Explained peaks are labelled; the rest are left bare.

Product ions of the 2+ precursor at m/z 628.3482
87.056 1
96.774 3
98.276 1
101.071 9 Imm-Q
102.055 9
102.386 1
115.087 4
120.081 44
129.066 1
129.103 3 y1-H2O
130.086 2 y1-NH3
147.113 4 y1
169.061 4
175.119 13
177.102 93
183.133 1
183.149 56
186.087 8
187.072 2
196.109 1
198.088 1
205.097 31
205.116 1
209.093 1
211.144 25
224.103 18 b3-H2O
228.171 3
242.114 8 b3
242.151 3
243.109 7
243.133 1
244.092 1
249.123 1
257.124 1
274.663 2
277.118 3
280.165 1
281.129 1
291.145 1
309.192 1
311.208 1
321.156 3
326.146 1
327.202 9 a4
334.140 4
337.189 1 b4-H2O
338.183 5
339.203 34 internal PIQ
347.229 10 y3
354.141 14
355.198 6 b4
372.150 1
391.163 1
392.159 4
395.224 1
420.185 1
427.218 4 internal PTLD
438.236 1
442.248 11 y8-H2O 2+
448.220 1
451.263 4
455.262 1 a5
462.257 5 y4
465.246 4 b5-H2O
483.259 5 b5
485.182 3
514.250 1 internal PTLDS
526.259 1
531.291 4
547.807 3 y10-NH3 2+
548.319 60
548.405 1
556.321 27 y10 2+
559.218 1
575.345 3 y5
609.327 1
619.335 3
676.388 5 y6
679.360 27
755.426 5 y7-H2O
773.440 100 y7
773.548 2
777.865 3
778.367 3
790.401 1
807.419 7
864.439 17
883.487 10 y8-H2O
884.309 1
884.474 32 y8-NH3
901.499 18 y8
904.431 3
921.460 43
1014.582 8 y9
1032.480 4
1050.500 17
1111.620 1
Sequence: GSPIQPTLDSLK
Estimated probability: 99%
Modifications: none; Error: -0.1 ppm; Matched intensity: 37%; Protein's organism: Escherichia coli; Measured neutral mass: 1254.682 Da; Order not shown by the fragments: G1-S2, S10-L11
Probably co-isolated: GFEGGQMPLYR, 2+, precursor 627.80. Ions: 175.119 [y1], 205.097 [b2], 334.140 [b3], 338.183 [y2], 391.163 [b4], 451.263 [y3], 548.319 [y4], 679.360 [y5], 807.419 [y6], 864.439 [y7], 921.460 [y8], 1050.500 [y9]

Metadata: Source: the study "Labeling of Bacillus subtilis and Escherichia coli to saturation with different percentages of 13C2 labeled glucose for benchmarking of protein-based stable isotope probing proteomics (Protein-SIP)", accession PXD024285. Species listed for the study: Escherichia coli and Bacillus subtilis subsp. subtilis 6051-HGW. Benchmark for protein-based stable isotope probing: Escherichia coli and Bacillus subtilis pure cultures were grown to saturation labeling with glucose in which 0 to 10% was replaced by single-carbon labeled 13C2 glucose (eight levels, triplicate cultures). Proteomes were measured to test algorithms estimating 13C content of peptides. Experimental condition: strain: K12; material: cells; medium: M9 minimal medium with glucose; treatment: glucose-2-13C labeling; dose: 0% 13C2 glucose (natural abundance). The peptides come from proteins digested with trypsin. Fragment spectra were generated by HCD and measured on Q Exactive Plus.